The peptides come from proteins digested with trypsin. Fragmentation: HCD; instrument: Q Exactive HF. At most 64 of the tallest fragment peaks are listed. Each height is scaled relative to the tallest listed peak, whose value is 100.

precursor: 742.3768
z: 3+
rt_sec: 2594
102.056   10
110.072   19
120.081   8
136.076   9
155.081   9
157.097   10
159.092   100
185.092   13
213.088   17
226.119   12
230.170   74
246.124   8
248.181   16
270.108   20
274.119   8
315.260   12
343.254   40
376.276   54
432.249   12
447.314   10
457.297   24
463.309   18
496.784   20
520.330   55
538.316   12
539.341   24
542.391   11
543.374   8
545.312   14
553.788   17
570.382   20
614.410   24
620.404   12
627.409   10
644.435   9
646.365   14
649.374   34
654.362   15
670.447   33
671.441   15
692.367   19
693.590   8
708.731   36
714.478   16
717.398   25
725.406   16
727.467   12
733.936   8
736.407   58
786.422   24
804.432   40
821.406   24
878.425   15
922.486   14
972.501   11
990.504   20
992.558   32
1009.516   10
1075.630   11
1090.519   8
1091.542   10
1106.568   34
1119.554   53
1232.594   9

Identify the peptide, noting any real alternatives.
[TMT6plex]-ESVTASWEPSWSEGSK[TMT6plex]
Confidence: 0.99

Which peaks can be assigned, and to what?
W immonium 159.092
intact tag 230.170
y(5) 736.407
y(3) 520.330
y(1) 376.276
b(8) 1119.554
b(6) 804.432
y(4) 649.374
y(8) 1106.568
b(5) 717.398
b(6)-H2O 786.422
b(7) 990.504
y(2) 463.309
y(8)^2 553.788
b(4) 646.365
y(6) 922.486
b(3) 545.312
internal PS 185.092
b(7)-H2O 972.501
E immonium 102.056
y(7) 1009.516
internal PS-CO 157.097
internal SW 274.119
internal SW-CO 246.124

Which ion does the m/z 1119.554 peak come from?
That peak, m/z 1119.554, is b(8): the first 8 residues (ESVTASWE), charge 1+.

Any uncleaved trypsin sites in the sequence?
Missed cleavages: none.

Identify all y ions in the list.
y1, y2, y3, y4, y5, y6, y7 and y8.

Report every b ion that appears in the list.
b3, b4, b5, b6, b7 and b8.